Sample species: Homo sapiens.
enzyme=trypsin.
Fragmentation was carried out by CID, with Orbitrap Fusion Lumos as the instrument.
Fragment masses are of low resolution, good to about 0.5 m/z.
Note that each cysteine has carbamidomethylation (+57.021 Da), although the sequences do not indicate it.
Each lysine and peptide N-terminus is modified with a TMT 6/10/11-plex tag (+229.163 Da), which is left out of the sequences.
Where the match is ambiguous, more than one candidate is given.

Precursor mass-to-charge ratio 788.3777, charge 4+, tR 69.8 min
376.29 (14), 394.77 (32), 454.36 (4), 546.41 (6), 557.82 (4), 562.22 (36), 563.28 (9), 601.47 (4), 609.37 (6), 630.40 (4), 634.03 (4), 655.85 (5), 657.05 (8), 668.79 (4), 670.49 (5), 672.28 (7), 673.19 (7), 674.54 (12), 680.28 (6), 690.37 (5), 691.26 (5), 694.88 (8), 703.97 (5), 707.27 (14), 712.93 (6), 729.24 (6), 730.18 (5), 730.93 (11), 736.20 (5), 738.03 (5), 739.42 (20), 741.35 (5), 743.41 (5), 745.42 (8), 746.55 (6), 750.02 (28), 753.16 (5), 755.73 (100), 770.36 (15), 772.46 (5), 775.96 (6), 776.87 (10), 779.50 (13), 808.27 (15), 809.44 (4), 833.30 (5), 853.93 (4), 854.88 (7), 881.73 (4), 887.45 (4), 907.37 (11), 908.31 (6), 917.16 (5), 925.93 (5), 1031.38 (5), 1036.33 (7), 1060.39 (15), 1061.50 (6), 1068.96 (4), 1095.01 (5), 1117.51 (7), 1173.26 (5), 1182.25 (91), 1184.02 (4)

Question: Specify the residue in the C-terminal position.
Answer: It is lysine (K).

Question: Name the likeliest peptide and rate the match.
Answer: TMFAQVES(ph)DDEEAKNEPEWK
How sure: 99%

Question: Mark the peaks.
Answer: 376.29 -> y1 +K, 562.22 -> y2 +W, 691.26 -> y3 +E, 394.77 -> y4++ +P, 1031.38 -> y6 +NE, 694.88 -> y7++ +K, 609.37 -> b3 +TMF, 680.28 -> b4 +A, 808.27 -> b5 +Q, 907.37 -> b6 +V, 1036.33 -> b7 +E, 881.73 -> b13++, 1060.39 -> b14++ +K, 1117.51 -> b15++ +N, 1182.25 -> b16++ +E, 770.36 -> y4-H2O, 563.28 -> y2 isotope, 809.44 -> b5 isotope, 908.31 -> b6 isotope

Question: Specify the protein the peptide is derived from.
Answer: WD repeat-containing protein 70 (WDR70, Q9NW82), residues 631 to 650.

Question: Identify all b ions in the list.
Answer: b3, b4, b5, b6, b7, b13, b14, b15 and b16.